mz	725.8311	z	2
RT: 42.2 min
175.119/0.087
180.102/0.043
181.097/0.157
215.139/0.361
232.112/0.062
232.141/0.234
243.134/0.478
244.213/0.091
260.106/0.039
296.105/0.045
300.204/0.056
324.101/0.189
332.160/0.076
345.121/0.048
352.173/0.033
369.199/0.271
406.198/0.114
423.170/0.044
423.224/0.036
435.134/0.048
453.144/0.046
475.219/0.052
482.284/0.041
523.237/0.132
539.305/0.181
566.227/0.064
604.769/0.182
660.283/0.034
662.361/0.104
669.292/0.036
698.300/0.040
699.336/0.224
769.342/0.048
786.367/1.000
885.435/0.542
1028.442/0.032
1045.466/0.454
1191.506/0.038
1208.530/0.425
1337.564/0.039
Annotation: 175.119 y1 | 215.139 a2 | 232.112 int C(cam)V-CO | 232.141 y2 | 243.134 b2 | 260.106 int C(cam)V | 296.105 int YC(cam)-CO | 324.101 int YC(cam) | 352.173 y3-NH3 | 369.199 y3 | 406.198 b3 | 423.170 int YC(cam)V | 435.134 int EYC(cam)-H2O | 453.144 int EYC(cam) | 482.284 y4 | 523.237 y9^2 | 539.305 y5 | 566.227 b4 | 604.769 y10^2 | 660.283 y11-H2O^2 | 669.292 y11^2 | 699.336 y6 | 769.342 y7-NH3 | 786.367 y7 | 885.435 y8 | 1028.442 y9-NH3 | 1045.466 y9 | 1191.506 y10-NH3 | 1208.530 y10 | 1337.564 y11
Putative peptide: LEYC(cam)VSC(cam)GIHGR
Conf.: 99%
Modified residues: carbamidomethylation on C4 and carbamidomethylation on C7; Molecular formula: C60H95N19O19S2; Explained intensity: 89%; Backbone bonds with an ion: 11 of 11; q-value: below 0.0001; Order not fixed by the main ion series: none

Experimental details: The sample derives from Entamoeba histolytica HM-1:IMSS. The study asks which proteins bind the Rho small GTPase EhRacM, a negative regulator of macropinocytosis in Entamoeba histolytica. HA-tagged EhRacM and an empty HA vector (mock) were expressed in trophozoites, crosslinked, and immunoprecipitated with anti-HA. Three independent co-IP pairs were analysed by shotgun proteomics. The sample: strain: HM-1:IMSS; material: trophozoites; genotype: empty vector (pEhEx-HA mock); treatment: DSP crosslinking; medium: BIS medium; extract: anti-HA co-immunoprecipitation eluate. Enzymatic digestion was performed using trypsin. The data come from Orbitrap Fusion Lumos.